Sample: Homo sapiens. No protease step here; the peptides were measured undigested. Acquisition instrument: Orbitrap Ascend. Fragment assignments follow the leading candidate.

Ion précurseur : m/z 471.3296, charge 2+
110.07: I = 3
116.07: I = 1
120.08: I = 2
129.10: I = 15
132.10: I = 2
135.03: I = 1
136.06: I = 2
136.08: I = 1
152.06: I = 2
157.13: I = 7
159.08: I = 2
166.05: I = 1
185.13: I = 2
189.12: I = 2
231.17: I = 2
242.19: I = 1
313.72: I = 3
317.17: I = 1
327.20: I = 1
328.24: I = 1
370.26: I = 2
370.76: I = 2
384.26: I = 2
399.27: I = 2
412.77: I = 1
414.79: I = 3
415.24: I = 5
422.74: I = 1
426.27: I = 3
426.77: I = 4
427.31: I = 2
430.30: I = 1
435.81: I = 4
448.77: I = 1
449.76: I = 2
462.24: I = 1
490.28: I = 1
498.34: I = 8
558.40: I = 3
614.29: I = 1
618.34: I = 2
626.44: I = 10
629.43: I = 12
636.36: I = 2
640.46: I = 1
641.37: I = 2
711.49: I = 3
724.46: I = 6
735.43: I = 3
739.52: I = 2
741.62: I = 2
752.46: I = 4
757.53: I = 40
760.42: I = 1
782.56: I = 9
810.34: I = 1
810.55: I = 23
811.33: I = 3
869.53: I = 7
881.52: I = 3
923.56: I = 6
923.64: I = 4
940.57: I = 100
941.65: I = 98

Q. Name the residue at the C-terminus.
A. Leucine or isoleucine (L/I).

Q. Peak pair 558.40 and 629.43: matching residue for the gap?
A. Spacing 71.03 -> alanine (A), residue mass 71.04.

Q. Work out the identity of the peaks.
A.
y1: 132.10
y2: 231.17
y4: 430.30
y5: 558.40
y6: 629.43
y7: 757.53
y8++: 435.81
b2: 185.13
b4: 384.26
b6: 640.46
b7: 711.49
b8: 810.55
y7-NH3++: 370.76
a2: 157.13
a8: 782.56
p: 941.65
int KAK: 328.24
int AKKA: 399.27
int KKAV: 427.31

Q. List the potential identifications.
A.
1. ALKAKKAVL (0.99)

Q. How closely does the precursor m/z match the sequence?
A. m/z calculated: 471.3289. Resulting error: +1.4 ppm.

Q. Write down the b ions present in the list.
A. b2, b4, b6, b7 and b8.

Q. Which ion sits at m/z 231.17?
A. The ion at m/z 231.17 is y2, corresponding to the last 2 residues (VL), charge 1+.

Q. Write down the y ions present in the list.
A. y1, y2, y4, y5, y6, y7 and y8.